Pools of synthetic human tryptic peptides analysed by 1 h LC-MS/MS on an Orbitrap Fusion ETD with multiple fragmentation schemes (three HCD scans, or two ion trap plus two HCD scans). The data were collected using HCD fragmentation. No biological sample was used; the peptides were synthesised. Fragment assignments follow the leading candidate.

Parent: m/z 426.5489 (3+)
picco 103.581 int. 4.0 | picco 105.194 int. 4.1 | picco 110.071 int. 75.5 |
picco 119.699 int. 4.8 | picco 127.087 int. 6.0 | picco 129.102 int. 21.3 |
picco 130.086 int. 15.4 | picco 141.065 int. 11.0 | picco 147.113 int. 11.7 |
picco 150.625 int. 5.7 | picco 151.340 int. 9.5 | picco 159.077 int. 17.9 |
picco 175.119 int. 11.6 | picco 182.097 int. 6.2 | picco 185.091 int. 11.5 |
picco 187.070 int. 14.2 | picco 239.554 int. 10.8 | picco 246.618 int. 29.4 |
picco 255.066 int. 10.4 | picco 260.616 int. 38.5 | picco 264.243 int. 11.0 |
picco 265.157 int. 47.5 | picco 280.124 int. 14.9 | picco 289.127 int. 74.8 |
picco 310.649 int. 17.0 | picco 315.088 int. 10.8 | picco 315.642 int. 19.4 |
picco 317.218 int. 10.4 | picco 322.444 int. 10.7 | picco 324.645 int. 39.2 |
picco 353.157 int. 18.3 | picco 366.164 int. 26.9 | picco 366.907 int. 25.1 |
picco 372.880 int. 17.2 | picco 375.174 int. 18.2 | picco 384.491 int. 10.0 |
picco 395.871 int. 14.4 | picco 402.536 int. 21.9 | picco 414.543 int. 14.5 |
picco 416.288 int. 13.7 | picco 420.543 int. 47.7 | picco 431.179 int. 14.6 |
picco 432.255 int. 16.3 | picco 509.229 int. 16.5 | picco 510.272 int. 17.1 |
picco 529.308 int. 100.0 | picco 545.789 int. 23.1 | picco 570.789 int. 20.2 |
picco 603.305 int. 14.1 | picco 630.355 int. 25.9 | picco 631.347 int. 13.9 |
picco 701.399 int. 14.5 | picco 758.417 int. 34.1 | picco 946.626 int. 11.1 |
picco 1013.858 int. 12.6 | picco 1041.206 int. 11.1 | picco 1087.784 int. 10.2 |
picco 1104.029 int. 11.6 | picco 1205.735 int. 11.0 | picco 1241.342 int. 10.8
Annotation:
imm(H): 110.071
internal SA-H2O: 141.065
internal SA: 159.077
y1: 175.119
internal PS: 185.091
b5²⁺: 260.616
y5²⁺: 265.157
b6-H2O²⁺: 280.124
b6²⁺: 289.127
b7-H2O²⁺: 315.642
b7²⁺: 324.645
internal ASHG: 353.157
b8-H2O²⁺: 366.164
precursor-H2O³⁺: 420.543
y4: 432.255
y5: 529.308
y12²⁺: 570.789
y6: 630.355
y7: 701.399
y8: 758.417
Peptide call: HSASHGATPSGLR (high)
Modified residues: none
Chemical formula: C52H84N20O18
Theoretical neutral mass: 1276.6272 Da
Precursor error: -1.9 ppm
Share of listed intensity explained: 56%
Bonds covered: 7 of 12